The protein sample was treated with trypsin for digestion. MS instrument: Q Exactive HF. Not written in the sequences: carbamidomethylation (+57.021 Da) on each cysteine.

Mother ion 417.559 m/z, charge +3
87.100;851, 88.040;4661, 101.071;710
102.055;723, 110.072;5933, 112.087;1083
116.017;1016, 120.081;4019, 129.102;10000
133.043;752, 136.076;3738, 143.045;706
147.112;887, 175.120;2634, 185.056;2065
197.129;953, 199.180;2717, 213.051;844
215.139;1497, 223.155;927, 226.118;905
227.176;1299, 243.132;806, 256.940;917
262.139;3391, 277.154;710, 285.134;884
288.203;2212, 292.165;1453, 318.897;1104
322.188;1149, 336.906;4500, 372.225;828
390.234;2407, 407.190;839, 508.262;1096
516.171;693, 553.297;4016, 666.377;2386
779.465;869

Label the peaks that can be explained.
147.11 y1, 262.14 y2, 390.23 y3, 553.30 y4, 277.15 y4(2+), 666.38 y5, 779.47 y6, 129.10 y1-H2O, 372.23 y3-H2O, 213.05 b2-NH3, 88.04 a1, 407.19 int YKD, 102.06 Imm-E, 136.08 Imm-Y

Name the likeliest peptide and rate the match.
- DNELLIYKDK, probability 0.99

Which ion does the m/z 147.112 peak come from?
m/z 147.112 = y1; the last residue (K), charge 1+.

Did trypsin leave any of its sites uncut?
1 left uncut: after K8.

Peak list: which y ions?
y1, y2, y3, y4, y5 and y6.